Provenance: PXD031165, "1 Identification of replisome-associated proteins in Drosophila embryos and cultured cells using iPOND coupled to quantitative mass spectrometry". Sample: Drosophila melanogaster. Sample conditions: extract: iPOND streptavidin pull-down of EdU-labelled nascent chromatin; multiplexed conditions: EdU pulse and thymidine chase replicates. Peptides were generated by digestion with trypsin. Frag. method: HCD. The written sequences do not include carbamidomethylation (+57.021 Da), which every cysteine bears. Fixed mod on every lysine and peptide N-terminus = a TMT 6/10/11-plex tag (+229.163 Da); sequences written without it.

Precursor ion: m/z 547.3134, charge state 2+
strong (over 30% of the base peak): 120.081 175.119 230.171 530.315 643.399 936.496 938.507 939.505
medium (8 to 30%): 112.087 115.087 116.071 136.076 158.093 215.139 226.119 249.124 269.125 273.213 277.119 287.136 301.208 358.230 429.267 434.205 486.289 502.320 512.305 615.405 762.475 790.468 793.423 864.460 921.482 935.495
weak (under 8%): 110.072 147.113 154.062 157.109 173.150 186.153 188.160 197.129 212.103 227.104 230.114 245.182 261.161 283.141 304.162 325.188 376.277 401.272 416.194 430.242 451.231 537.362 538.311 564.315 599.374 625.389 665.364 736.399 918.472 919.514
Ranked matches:
1. AGATLFER - 99%
Mods: only the fixed ones; Share of listed intensity explained: 67%; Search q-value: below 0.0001; Organism: Drosophila melanogaster; Precursor neutral mass: 1092.612 Da; Order not fixed by the main ion series: none
Fragment ions:
Imm-R-NH3	112.087
Imm-F	120.081
y(1)-H2O	157.109
y(1)-NH3	158.093
y(1)	175.119
internal-TL-H2O	197.129
internal-GAT-H2O	212.103
internal-TL	215.139
internal-GAT	230.114
tag ion	230.171
internal-FE-CO	249.124
internal-LF	261.161
a(1)	273.213
internal-FE	277.119
y(2)-NH3	287.136
b(1)	301.208
y(2)	304.162
b(2)	358.230
a(3)	401.272
b(3)	429.267
y(3)-NH3	434.205
y(3)	451.231
a(4)	502.320
b(4)-H2O	512.305
b(4)	530.315
p-H2O++	538.311
y(4)	564.315
a(5)	615.405
b(5)-H2O	625.389
b(5)	643.399
y(5)	665.364
y(6)	736.399
a(6)	762.475
b(6)	790.468
y(7)	793.423
b(7)	919.514